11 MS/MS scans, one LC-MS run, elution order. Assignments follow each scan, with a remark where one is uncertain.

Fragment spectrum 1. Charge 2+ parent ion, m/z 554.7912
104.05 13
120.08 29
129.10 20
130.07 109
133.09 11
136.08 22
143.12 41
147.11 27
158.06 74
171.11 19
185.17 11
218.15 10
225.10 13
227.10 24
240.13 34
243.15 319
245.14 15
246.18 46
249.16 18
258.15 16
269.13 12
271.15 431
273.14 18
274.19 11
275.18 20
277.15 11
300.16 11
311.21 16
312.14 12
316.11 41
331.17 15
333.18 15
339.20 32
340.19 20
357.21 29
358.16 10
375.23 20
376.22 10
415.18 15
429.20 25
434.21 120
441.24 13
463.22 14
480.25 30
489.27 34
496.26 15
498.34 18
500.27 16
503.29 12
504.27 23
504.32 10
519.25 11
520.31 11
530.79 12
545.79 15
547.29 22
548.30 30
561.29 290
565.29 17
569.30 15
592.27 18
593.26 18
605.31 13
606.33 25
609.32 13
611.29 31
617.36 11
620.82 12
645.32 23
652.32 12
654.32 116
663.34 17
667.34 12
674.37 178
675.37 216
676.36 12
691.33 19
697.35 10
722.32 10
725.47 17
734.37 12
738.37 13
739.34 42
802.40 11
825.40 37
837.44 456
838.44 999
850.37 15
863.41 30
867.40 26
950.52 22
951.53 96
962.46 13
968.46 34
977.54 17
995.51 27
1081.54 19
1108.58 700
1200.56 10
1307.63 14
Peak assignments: none made
What it could be: no peptide assigned

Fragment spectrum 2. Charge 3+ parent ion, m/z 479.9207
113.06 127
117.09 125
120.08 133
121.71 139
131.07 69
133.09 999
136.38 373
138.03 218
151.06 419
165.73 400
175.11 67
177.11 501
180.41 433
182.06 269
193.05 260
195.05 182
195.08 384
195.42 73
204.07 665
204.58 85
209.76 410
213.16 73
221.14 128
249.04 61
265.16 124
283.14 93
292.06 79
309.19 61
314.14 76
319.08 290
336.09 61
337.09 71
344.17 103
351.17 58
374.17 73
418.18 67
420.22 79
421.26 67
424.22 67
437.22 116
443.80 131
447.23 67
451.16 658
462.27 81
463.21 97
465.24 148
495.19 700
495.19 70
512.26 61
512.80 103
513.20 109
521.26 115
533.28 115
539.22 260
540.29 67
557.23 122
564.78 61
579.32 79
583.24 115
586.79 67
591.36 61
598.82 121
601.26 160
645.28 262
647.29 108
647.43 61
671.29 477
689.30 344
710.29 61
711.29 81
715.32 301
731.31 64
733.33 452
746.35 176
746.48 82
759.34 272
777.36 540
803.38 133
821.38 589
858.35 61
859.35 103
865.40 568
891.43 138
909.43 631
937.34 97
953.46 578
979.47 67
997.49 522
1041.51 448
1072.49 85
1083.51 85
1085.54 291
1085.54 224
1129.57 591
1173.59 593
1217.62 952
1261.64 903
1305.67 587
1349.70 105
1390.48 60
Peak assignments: none made
What it could be: unknown

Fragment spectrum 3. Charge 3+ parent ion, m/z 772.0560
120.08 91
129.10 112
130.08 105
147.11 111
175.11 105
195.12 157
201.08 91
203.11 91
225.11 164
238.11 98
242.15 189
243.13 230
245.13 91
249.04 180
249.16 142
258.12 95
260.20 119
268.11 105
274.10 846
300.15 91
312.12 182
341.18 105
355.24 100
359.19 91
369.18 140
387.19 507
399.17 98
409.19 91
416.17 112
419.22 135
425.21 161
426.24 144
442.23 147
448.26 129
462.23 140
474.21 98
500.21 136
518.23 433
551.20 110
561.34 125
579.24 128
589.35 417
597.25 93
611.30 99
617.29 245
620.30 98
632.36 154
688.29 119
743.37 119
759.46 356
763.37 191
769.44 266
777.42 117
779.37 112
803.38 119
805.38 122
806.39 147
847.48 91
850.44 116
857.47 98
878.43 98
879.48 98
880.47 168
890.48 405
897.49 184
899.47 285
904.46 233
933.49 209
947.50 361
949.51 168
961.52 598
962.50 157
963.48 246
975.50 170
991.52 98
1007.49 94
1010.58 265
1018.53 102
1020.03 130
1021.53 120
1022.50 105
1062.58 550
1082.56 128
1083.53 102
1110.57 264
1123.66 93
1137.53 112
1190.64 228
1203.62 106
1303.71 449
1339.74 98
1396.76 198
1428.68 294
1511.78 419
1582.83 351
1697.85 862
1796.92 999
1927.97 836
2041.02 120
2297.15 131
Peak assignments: none made
What it could be: unidentified

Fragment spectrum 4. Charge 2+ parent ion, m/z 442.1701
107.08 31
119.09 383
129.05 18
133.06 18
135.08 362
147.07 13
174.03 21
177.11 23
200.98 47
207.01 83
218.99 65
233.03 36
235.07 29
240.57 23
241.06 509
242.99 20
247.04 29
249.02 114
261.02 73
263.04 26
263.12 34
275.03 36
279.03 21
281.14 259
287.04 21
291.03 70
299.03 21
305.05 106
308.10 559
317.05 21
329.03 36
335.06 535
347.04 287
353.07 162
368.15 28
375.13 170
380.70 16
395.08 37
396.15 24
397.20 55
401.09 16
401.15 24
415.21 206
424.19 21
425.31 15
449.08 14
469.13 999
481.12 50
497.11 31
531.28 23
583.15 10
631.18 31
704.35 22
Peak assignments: none made
What it could be: no reliable match

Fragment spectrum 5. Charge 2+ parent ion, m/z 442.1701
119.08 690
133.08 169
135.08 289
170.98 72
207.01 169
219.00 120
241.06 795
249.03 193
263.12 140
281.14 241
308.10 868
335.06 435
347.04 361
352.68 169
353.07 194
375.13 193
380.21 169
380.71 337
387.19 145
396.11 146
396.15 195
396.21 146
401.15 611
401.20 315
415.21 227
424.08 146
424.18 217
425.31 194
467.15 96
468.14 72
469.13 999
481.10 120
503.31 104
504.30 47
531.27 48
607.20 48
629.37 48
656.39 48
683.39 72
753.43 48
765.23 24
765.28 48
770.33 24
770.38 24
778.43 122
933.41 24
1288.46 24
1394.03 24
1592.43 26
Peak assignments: none made
What it could be: no reliable match

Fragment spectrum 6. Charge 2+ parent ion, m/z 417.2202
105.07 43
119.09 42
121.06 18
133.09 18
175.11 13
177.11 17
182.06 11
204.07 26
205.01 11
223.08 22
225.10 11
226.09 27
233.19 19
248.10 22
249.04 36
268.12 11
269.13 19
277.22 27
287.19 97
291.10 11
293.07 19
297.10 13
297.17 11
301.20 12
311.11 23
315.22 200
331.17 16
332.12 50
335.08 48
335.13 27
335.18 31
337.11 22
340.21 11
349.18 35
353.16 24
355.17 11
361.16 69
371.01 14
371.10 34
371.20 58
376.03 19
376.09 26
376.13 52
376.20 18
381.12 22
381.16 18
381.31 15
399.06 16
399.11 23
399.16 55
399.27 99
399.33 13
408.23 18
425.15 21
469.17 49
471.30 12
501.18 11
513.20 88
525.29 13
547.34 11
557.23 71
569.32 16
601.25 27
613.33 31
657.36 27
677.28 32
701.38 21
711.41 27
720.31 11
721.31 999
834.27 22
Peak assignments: none made
What it could be: no confident match

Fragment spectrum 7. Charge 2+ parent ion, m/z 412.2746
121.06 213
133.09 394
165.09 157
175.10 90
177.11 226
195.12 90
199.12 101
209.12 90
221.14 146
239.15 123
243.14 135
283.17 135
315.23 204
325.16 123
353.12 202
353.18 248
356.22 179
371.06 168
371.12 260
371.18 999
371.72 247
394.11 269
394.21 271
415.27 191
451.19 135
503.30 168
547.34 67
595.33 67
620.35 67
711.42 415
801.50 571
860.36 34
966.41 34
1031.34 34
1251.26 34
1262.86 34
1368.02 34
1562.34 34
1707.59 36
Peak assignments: none made
What it could be: none found

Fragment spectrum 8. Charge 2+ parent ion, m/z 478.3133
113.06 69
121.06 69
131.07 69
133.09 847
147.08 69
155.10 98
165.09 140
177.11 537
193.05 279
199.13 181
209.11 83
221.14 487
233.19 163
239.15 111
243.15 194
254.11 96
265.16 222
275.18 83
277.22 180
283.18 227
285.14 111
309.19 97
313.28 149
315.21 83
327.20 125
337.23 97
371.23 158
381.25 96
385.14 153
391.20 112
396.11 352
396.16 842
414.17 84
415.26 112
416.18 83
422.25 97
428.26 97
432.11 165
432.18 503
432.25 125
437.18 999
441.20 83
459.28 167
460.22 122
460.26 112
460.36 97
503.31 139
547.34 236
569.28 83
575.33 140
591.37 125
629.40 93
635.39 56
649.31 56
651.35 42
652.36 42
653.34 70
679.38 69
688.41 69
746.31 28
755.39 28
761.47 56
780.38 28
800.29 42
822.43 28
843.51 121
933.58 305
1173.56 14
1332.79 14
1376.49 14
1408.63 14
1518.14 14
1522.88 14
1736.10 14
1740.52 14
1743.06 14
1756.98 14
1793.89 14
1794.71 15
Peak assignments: none made
What it could be: unidentified

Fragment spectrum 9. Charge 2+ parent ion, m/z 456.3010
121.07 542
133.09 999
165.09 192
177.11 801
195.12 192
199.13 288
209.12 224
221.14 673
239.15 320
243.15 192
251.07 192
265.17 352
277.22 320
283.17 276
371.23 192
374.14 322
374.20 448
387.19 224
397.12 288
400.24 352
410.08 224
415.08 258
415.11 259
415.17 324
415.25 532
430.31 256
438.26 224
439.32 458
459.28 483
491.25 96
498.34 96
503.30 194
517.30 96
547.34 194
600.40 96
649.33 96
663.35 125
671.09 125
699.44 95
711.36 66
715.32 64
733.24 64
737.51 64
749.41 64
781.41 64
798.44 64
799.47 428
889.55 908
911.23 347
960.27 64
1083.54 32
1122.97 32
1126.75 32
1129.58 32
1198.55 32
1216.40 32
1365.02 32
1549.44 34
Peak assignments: none made
What it could be: not identified

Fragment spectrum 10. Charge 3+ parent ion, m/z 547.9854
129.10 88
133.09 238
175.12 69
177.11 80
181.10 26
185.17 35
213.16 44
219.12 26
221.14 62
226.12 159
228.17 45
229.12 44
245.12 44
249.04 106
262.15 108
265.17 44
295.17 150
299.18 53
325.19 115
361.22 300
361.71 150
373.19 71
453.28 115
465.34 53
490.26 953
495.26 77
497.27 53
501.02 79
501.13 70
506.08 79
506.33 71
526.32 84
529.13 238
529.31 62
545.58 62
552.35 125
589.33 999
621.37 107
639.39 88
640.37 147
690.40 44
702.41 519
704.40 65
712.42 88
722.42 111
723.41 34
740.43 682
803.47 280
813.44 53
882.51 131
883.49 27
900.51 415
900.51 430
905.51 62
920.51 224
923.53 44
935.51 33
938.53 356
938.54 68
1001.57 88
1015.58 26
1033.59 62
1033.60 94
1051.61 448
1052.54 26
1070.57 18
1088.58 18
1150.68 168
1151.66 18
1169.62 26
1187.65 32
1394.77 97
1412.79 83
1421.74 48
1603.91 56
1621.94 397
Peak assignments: none made
What it could be: no confident match

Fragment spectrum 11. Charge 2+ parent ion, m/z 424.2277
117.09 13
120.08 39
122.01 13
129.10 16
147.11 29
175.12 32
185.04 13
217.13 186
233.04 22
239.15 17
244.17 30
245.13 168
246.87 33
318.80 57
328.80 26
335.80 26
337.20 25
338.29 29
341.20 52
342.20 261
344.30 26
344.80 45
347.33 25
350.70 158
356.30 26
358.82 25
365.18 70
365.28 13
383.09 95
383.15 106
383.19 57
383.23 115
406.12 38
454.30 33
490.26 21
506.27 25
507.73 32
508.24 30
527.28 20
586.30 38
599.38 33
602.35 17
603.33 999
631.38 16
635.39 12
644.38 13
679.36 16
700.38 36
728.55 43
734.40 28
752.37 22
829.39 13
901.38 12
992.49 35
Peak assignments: none made
What it could be: no peptide assigned

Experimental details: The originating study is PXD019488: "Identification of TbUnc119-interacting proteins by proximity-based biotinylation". The sample under study is from Trypanosoma brucei. Recorded for this sample: strain: procyclic form; material: cells; genotype: N-terminal BioID2 fusion of TbUnc119 (3HA-BioID2-TbUnc119), cumate-inducible; treatment: proximity biotinylation bait: TbUnc119; extract: streptavidin affinity-purified biotinylated proteins, on-bead trypsin digest. Peptides were generated by digestion with trypsin. Instrument of acquisition: TripleTOF 5600.